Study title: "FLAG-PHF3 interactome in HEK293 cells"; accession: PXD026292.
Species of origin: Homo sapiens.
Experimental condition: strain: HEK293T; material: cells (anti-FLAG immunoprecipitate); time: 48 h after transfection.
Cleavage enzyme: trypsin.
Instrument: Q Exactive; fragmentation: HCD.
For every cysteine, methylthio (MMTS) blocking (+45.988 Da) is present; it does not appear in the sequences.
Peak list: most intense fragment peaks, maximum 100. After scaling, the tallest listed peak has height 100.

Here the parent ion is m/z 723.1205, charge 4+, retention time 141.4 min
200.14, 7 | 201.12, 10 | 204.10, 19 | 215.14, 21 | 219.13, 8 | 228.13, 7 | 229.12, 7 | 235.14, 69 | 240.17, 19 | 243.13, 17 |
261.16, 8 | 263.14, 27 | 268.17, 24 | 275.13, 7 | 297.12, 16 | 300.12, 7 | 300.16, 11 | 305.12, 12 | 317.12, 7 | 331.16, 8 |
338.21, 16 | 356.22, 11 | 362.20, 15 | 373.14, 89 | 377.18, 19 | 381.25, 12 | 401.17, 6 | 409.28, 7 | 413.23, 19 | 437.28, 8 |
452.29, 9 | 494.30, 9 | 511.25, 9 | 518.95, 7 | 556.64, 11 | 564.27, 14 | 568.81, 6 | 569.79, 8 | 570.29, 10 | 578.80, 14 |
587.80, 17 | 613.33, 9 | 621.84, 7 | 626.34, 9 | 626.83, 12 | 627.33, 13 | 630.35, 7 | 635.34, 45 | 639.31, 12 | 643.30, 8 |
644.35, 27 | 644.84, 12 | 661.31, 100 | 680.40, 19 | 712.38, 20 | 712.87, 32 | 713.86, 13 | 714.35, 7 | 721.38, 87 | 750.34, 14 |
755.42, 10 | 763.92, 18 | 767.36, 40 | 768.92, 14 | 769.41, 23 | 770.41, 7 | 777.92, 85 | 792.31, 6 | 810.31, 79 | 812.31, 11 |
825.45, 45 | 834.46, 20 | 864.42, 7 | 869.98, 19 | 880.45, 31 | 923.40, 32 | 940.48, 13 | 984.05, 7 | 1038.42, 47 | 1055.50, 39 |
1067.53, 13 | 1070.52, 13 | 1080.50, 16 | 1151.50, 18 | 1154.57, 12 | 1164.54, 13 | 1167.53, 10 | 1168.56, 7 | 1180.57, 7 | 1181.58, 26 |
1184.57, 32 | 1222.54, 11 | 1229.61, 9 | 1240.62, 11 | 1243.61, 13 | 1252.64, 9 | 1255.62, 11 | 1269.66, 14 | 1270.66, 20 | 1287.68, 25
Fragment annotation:
200.14,a2
201.12,internal SI
228.13,b2
229.12,internal LD
261.16,y2
268.17,internal IPG
300.12,internal PSD
300.16,internal ALD
331.16,y6²⁺
362.20,y3
381.25,internal IPGI
401.17,internal PSDT
452.29,internal PGILA
518.95,b16³⁺
556.64,b17³⁺
564.27,y5
578.80,b12-H2O²⁺
587.80,b12²⁺
635.34,b13-H2O²⁺
643.30,y6-H2O
661.31,y6
712.38,b15-H2O²⁺
712.87,b15-NH3²⁺
721.38,b15²⁺
768.92,b16-H2O²⁺
769.41,b16-NH3²⁺
777.92,b16²⁺
792.31,y7-H2O
810.31,y7
834.46,b17²⁺
869.98,b18²⁺
923.40,y8
984.05,b20²⁺
1038.42,y9
1151.50,y10
1222.54,y11
1252.64,y24²⁺
1269.66,b13-H2O
1270.66,b13-H2O 13C
1287.68,b13
Sequence: QVASHVGLHSASIPGILALDLCPSDTNK
Match confidence: 0.99
Mods: only the fixed ones | Formula: C124H205N35O40S2 | Calculated mass: 2888.4524 Da | Mass error: +0.2 ppm | Matched intensity: 48% | Precursor neutral mass: 2888.453 Da | Residues whose order the peaks leave open: Q1-V2, A3-S4, H5-S12, P14-G15, S24-D25, N27-K28